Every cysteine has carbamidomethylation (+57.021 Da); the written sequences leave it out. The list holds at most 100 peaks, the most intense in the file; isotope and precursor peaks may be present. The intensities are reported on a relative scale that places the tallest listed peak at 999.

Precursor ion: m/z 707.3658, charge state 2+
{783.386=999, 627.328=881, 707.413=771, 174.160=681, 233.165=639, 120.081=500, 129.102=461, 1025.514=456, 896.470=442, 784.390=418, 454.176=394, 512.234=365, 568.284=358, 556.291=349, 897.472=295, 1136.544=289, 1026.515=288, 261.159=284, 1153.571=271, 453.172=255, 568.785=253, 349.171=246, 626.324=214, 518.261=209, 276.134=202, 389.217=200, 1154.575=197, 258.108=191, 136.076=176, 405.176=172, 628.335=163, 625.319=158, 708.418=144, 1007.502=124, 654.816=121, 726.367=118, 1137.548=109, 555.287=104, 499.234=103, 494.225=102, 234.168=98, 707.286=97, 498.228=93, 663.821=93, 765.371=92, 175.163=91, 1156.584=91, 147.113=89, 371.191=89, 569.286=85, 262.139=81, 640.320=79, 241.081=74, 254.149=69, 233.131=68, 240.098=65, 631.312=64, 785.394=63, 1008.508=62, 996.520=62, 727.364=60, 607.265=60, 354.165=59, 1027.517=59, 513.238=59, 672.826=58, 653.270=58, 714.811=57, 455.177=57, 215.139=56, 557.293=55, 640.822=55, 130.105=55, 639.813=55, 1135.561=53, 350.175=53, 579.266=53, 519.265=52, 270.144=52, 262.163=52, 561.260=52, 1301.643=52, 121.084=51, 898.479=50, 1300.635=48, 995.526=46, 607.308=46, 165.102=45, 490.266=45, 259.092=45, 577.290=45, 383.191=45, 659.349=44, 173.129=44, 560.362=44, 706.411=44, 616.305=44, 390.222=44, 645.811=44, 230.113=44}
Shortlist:
1) LFQEIGTLYSDK	0.99
Modifications: none; Calculated mass: 1412.7187 Da; Mass error: -1.2 ppm; Intensity explained: 62%; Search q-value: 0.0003; Protein match: pH-responsive protein 1 (PHR1, P43076); Residues: 280-291; Observed mass: 1412.717 Da; Order taken from the database: none
Fragment annotation: 147.113 y1+, 262.139 y2+, 349.171 y3+, 512.234 y4+, 625.319 y5+, 726.367 y6+, 783.386 y7+, 896.470 y8+, 1025.514 y9+, 1153.571 y10+, 577.290 y10++, 1300.635 y11+, 261.159 b2+, 389.217 b3+, 518.261 b4+, 129.102 y1-H2O+, 494.225 y4-H2O+, 607.308 y5-H2O+, 765.371 y7-H2O+, 383.191 y7-H2O++, 1007.502 y9-H2O+, 1136.544 y10-NH3+, 568.284 y10-H2O++, 1135.561 b10-NH3+, 233.165 a2+, 490.266 a4+, 215.139 internal-TL, 230.113 internal-QE-CO, 240.098 internal-QE-H2O, 258.108 internal-QE, 276.134 internal-FQ, 371.191 internal-QEI, 405.176 internal-FQE, 120.081 imm(F), 136.076 imm(Y), 121.084 imm(F) iso1, 130.105 y1-H2O+ iso1, 234.168 a2+ iso1, 262.163 b2+ iso1, 350.175 y3+ iso1, 390.222 b3+ iso1, 513.238 y4+ iso1, 519.265 b4+ iso1, 568.785 y10-H2O++ iso1, 569.286 y10-H2O++ iso2, 727.364 y6+ iso1, 784.390 y7+ iso1, 785.394 y7+ iso2, 897.472 y8+ iso1, 898.479 y8+ iso2, 1008.508 y9-H2O+ iso1, 1026.515 y9+ iso1, 1027.517 y9+ iso2, 1137.548 y10-NH3+ iso1, 1154.575 y10+ iso1, 1301.643 y11+ iso1

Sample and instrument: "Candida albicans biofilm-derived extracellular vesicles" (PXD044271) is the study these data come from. Sample organism: Candida albicans. Recorded for this sample: strain: SC5314; material: biofilm-derived extracellular vesicles; medium: RPMI 1640 with HEPES; time: 48 h biofilm growth. Proteins were digested with trypsin. Acquisition instrument: Q Exactive HF.